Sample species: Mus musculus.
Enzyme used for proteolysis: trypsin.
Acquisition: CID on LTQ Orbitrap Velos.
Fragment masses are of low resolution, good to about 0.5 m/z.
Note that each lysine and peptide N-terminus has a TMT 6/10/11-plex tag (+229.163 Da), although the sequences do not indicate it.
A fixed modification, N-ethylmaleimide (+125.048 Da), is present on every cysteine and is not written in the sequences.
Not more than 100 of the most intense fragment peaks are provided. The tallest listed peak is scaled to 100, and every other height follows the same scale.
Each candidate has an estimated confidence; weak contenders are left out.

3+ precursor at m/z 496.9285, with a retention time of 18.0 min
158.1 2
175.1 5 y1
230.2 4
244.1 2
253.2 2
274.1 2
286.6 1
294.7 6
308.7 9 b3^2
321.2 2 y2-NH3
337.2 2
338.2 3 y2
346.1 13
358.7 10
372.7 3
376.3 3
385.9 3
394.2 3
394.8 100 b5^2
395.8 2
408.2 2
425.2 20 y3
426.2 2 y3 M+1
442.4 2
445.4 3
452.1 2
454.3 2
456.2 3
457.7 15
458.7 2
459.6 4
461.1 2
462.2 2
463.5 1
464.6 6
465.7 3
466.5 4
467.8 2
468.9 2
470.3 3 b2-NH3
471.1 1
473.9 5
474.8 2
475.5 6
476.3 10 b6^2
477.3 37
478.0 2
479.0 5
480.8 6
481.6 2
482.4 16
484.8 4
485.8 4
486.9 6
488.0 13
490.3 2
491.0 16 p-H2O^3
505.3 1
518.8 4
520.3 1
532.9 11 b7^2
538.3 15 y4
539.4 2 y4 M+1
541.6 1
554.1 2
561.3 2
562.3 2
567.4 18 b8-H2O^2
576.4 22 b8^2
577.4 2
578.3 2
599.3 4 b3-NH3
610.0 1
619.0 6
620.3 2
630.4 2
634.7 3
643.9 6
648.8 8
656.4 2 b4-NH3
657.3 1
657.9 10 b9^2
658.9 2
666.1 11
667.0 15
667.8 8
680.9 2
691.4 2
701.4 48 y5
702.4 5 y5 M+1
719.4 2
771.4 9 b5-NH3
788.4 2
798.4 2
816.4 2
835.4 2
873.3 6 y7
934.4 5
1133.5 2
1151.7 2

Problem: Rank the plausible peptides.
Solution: RTEGDYLSYR
Confidence: high, 99%